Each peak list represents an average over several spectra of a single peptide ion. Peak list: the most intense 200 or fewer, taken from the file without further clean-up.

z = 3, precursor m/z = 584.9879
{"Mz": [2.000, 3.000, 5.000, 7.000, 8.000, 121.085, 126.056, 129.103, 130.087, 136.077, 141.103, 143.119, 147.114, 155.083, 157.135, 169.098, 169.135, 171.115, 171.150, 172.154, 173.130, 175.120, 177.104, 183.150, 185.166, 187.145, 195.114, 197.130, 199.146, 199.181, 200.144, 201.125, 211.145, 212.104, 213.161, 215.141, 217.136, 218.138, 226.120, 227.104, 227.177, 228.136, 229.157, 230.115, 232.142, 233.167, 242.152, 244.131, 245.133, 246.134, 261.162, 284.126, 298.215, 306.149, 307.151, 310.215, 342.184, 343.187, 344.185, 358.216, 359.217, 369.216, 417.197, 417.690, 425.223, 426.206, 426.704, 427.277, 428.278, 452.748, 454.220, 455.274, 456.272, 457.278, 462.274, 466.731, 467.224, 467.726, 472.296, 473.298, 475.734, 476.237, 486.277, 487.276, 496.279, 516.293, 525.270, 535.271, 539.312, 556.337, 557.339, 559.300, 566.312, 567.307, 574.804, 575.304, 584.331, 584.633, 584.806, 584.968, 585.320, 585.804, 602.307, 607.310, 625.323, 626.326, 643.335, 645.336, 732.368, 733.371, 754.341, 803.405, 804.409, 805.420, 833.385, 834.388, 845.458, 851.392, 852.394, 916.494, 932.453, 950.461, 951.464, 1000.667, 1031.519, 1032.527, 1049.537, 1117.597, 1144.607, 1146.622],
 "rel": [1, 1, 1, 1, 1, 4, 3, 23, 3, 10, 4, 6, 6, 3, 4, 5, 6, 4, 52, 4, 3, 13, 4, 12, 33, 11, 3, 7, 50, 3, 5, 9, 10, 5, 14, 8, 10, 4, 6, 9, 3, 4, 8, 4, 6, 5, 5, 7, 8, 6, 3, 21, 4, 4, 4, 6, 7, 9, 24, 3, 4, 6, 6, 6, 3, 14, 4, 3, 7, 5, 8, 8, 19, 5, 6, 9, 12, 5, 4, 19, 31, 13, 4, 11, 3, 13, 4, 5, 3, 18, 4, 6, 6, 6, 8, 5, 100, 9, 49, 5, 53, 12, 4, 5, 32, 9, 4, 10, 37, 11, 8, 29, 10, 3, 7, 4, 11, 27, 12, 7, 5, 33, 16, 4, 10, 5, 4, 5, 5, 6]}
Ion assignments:
y6+	732.368
a2+	185.166
y7+	803.405
b2+	213.161
y1+	175.120
y4+	516.293
y6+ isotope	733.371
y9+	1031.519
y5+	645.336
y7+ isotope	804.409
y8+	916.494
b3+	310.215
y9+ isotope	1032.527
y10+	1144.607
y7+ 2nd isotope	805.420
b5+	496.279
Best candidate: VLPADLLDIASENNLR, 99%
Calculated monoisotopic mass: 1751.9418 Da; Intensity explained: 16%

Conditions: The material is from Escherichia coli. How were the ions fragmented? By HCD.